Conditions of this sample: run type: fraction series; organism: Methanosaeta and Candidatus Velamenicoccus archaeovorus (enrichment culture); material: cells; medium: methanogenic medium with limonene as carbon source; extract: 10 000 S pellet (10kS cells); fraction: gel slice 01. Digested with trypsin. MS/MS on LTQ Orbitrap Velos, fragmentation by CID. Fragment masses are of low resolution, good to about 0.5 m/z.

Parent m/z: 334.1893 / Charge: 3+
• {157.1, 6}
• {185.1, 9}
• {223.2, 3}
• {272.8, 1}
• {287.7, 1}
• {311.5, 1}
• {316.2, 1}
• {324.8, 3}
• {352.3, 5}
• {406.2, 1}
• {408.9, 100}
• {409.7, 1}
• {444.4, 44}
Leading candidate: LALEENRR, probability 99%
Modified residues: none; Elemental formula: C41H73N15O14; Calculated monoisotopic mass: 999.5461 Da; Precursor error: -0.1 ppm; Backbone bonds with an ion: 4 of 7
Marked peaks:
223.2: y3²⁺
352.3: y5²⁺
408.9: y6²⁺
444.4: y7²⁺
185.1: b2